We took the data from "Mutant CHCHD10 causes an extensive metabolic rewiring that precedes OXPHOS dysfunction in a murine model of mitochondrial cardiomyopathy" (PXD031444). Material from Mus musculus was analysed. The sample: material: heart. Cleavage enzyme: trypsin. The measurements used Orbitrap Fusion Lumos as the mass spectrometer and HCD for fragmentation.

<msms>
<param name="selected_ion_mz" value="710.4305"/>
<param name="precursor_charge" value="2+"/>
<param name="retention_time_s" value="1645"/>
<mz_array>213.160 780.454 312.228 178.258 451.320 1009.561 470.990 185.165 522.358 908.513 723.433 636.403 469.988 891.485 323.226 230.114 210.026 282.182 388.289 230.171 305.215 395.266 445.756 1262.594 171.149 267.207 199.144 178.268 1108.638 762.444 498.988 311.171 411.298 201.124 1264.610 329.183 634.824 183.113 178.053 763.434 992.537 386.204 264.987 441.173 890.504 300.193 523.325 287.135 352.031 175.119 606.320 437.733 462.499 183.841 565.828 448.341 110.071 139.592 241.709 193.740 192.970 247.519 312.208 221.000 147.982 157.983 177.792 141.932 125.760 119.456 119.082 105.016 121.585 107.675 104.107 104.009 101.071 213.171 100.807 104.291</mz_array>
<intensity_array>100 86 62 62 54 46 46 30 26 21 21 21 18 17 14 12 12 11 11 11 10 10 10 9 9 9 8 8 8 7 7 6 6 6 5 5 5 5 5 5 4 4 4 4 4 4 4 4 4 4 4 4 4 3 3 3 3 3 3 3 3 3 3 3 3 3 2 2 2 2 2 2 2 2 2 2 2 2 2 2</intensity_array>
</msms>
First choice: VLVVTQGSNAK(tmtpro)
Posterior probability: 0.99
Could also be: nothing close
Mods: a TMTpro tag on K11; Monoisotopic mass: 1418.8418 Da; Precursor mass error: +3.3 ppm; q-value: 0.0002; Source protein: Complement C3 (C3, P01027); Protein positions: 388-398; Precursor neutral mass: 1418.846 Da
Assigned peaks: 451.320 = y(1)+, 522.358 = y(2)+, 636.403 = y(3)+, 723.433 = y(4)+, 780.454 = y(5)+, 908.513 = y(6)+, 1009.561 = y(7)+, 1108.638 = y(8)+, 213.160 = b(2)+, 312.228 = b(3)+, 411.298 = b(4)+, 762.444 = y(5)-H2O+, 763.434 = y(5)-NH3+, 890.504 = y(6)-H2O+, 891.485 = y(6)-NH3+, 445.756 = y(6)-H2O++, 992.537 = y(7)-NH3+, 185.165 = a(2)+, 171.149 = VV-CO internal, 183.113 = VT-H2O internal, 199.144 = VV internal, 201.124 = VT internal, 230.114 = TQ internal, 282.182 = VVT-H2O internal, 287.135 = TQG internal, 300.193 = VVT internal, 311.171 = VTQ-H2O internal, 329.183 = VTQ internal, 386.204 = VTQG internal, 101.071 = Imm-Q, 305.215 = tag ion